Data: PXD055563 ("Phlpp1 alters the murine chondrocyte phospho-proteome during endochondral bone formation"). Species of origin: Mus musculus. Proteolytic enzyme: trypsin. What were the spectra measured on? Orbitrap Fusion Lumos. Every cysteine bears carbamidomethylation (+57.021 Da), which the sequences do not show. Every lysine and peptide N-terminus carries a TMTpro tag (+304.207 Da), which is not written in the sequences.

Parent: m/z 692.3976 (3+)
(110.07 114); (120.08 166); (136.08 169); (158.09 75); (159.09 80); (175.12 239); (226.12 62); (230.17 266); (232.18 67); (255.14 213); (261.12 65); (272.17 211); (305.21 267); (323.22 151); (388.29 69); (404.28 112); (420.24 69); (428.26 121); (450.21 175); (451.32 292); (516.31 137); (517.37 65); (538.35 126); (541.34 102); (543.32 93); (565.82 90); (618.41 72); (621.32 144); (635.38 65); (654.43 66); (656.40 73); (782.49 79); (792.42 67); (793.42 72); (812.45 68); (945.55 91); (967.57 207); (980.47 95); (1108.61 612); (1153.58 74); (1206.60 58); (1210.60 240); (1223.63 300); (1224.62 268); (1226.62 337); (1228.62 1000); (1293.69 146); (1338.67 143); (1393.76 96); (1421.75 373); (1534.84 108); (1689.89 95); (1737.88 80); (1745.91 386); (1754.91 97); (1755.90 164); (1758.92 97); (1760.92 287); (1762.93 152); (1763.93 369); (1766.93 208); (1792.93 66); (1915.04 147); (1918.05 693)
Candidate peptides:
  KDDYYQILGVPR	99%
Precursor error: +0.1 ppm; Share of listed intensity explained: 33%; Taxon: Mus musculus; Cleavage: one end was not made by the enzyme; Order not fixed by the main ion series: G9-V10
Ion assignments:
y(1)	175.12
y(2)	272.17
y(4)	428.26
y(5)	541.34
y(6)	654.43
y(7)	782.49
y(8)	945.55
y(9)	1108.61
y(10)	1223.63
y(11)	1338.67
b(3)	967.57
b(4)²⁺	565.82
b(5)	1293.69
b(6)	1421.75
b(7)	1534.84
y(1)-NH3	158.09
y(2)-NH3	255.14
a(6)	1393.76
immonium Y	136.08
whole tag	305.21